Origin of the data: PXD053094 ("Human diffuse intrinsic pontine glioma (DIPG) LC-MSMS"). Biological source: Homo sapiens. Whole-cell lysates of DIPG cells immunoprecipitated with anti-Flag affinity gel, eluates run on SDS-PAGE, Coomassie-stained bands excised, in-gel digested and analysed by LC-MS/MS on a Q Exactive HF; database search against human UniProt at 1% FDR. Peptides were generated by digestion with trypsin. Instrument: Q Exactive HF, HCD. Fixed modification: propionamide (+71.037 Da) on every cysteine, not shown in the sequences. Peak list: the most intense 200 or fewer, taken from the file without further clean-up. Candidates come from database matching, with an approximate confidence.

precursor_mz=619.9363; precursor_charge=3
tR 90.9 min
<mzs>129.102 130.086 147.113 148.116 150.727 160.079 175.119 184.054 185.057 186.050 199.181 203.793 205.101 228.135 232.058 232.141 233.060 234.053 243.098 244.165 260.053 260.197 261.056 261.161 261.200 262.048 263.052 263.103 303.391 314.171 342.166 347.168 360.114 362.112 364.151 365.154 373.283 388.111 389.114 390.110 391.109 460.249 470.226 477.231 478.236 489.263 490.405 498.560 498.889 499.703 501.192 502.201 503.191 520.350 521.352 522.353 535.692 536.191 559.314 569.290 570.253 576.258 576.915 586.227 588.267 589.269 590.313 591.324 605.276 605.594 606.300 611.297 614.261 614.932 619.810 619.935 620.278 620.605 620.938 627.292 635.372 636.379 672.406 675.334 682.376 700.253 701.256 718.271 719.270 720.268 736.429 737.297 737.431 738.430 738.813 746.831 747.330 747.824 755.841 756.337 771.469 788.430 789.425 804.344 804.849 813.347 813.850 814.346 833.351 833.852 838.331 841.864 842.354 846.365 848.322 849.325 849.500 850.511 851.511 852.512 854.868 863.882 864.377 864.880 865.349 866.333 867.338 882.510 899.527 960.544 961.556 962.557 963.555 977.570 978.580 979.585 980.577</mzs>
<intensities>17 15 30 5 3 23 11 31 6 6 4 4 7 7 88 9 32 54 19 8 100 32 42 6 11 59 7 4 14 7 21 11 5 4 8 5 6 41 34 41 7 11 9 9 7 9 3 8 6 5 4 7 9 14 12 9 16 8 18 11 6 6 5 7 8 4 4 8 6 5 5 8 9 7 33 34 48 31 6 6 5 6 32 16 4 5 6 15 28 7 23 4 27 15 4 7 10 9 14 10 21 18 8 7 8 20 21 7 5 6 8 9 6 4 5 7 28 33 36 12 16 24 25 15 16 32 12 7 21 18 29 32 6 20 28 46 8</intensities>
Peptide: MTDQEAIQDLWQWR with a calcium ion in place of two protons (+37.947 Da) (unlocalised)
How sure: 0.40
Neutral mass: 1856.787 Da
Annotated peaks:
175.119 → y1
489.263 → y3
675.334 → y4
788.430 → y5
627.292 → y9++
755.841 → y11++
813.347 → y12++
863.882 → y13++
576.258 → y13+++
746.831 → y11-H2O++
747.330 → y11-NH3++
804.344 → y12-H2O++
804.849 → y12-NH3++
854.868 → y13-H2O++
205.101 → a2
614.261 → precursor-NH3+++
619.935 → precursor+++
756.337 → y11++ iso1
813.850 → y12++ iso1
814.346 → y12++ iso2
864.377 → y13++ iso1
864.880 → y13++ iso2